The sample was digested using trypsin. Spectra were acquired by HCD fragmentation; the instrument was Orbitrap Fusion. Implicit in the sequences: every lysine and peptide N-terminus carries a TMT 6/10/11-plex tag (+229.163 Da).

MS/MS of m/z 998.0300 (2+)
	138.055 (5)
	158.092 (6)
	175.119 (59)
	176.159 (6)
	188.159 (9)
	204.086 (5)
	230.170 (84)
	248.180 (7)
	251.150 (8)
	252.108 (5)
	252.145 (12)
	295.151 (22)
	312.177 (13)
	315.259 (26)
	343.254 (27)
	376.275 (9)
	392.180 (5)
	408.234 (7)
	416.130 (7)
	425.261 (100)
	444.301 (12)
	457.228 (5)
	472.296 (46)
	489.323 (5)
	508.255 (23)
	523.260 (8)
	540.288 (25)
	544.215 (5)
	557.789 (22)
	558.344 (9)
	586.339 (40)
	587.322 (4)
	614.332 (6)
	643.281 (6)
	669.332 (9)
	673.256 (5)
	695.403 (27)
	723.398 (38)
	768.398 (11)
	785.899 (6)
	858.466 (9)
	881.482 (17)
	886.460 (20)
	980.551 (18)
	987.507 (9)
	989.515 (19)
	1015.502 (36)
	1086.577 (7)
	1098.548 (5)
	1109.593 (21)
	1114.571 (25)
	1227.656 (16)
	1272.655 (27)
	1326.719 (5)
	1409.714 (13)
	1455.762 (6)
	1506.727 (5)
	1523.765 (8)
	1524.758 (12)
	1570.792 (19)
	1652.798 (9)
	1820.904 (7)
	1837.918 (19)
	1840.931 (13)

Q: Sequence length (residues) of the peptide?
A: 14 residues long.

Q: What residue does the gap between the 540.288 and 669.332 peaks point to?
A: With a residue mass of 129.043, glutamate (E) matches the gap of 129.044.

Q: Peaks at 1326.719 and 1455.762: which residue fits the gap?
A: The gap amounts to 129.043; the matching residue is glutamate (E) at residue mass 129.043.

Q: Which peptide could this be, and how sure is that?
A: {"LENHYEVIVEDIHR": "very strong"}

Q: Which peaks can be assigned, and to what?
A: 175.119 = y1, 312.177 = y2, 425.261 = y3, 540.288 = y4, 669.332 = y5, 768.398 = y6, 881.482 = y7, 980.551 = y8, 1109.593 = y9, 1272.655 = y10, 1409.714 = y11, 1523.765 = y12, 1652.798 = y13, 343.254 = b1, 472.296 = b2, 586.339 = b3, 723.398 = b4, 886.460 = b5, 1015.502 = b6, 1114.571 = b7, 557.789 = b7++, 1227.656 = b8, 614.332 = b8++, 1326.719 = b9, 1455.762 = b10, 1570.792 = b11, 785.899 = b11++, 158.092 = y1-NH3, 295.151 = y2-NH3, 408.234 = y3-NH3, 523.260 = y4-NH3, 1506.727 = y12-NH3, 315.259 = a1, 444.301 = a2, 558.344 = a3, 695.403 = a4, 858.466 = a5, 987.507 = a6, 1086.577 = a7, 989.515 = parent-NH3++, 251.150 = IH internal, 252.108 = NH internal, 392.180 = YEV internal, 457.228 = IVED internal, 544.215 = ENHY internal, 230.170 = intact tag, 1524.758 = y12 isotope

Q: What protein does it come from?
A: UDP-glucuronosyltransferase (Ugt86Dd-RB, C6TP53), residues 197 to 210; it is shared, with other genes numbering 2.

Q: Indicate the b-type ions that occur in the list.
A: b1, b2, b3, b4, b5, b6, b7, b8, b9, b10 and b11.

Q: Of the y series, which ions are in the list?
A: y1, y2, y3, y4, y5, y6, y7, y8, y9, y10, y11, y12 and y13.